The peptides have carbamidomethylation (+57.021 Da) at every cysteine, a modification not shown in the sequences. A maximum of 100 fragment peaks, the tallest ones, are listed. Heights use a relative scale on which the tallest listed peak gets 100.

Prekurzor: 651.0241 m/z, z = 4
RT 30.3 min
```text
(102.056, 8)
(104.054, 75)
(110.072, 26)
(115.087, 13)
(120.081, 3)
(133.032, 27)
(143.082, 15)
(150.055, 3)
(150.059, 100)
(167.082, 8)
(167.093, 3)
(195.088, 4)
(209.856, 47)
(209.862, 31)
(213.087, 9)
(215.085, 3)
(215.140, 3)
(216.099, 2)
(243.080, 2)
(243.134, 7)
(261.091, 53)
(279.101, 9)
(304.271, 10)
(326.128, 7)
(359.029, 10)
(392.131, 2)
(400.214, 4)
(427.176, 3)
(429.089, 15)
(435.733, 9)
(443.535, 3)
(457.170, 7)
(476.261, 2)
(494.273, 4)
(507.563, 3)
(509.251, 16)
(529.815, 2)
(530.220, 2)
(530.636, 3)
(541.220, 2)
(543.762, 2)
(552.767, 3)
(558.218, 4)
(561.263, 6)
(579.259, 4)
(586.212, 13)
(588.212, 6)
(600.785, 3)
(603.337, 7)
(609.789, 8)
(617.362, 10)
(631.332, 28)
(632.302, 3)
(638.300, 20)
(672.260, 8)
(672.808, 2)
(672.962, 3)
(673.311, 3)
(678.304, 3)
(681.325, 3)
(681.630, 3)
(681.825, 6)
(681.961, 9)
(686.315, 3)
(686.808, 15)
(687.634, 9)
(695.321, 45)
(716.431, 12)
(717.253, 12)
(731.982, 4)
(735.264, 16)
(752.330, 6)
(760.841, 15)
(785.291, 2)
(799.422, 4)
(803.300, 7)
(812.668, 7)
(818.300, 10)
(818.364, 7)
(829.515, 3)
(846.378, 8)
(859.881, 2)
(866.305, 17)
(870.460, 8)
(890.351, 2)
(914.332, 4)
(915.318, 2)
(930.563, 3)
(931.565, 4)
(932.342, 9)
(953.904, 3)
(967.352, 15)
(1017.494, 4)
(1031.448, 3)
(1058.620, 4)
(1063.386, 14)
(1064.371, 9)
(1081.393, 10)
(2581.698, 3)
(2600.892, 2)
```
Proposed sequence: AALTHHPAAM[Oxidation]SNGNMNTMGHMMEM
Reliability: almost certain
Alternatives: nothing close
Modified residues: oxidation on M10
Chemical formula: C103H165N33O34S6
Calculated monoisotopic mass: 2600.0521 Da
Error: +5.8 ppm
Explained intensity: 64%
Organism: Homo sapiens
Observed mass: 2600.067 Da
Fragment assignments: 102.056 (imm E), 104.054 (imm M), 110.072 (imm H), 115.087 (a2), 143.082 (b2), 150.059 (y1), 167.093 (int GH-CO), 195.088 (int GH), 215.140 (int LT), 216.099 (int NT), 261.091 (y2-H2O), 279.101 (y2), 326.128 (int MGH), 392.131 (y3-H2O), 400.214 (b8^2+), 427.176 (int TMGH), 435.733 (b9^2+), 457.170 (int MGHM), 476.261 (b5-H2O), 494.273 (b5), 507.563 (b15^3+), 509.251 (b10^2+), 543.762 (b11-H2O^2+), 552.767 (b11^2+), 579.259 (b17^3+), 600.785 (b12-H2O^2+), 603.337 (a6), 609.789 (b12^2+), 631.332 (b6), 638.300 (b13^2+), 686.315 (b14-H2O^2+), 686.808 (b14-NH3^2+), 687.634 (b20^3+), 695.321 (b14^2+), 717.253 (y6-H2O), 735.264 (y6), 752.330 (b15-NH3^2+), 760.841 (b15^2+), 799.422 (b8), 859.881 (b17-NH3^2+), 866.305 (y7), 870.460 (b9), 953.904 (b19-NH3^2+), 967.352 (y8), 1017.494 (b10), 1063.386 (y9-H2O), 1064.371 (y9-NH3), 1081.393 (y9)

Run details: The sample analysed here came from Homo sapiens. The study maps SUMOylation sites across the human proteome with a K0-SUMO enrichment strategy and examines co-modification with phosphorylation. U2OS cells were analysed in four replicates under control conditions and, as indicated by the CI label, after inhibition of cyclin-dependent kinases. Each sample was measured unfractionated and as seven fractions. Conditions of this sample: strain: U2OS; material: cells; extract: SUMO-modified peptides enriched; method: Q Exactive HF, fractionated; fraction: fraction 5. Fragmentation technique: HCD.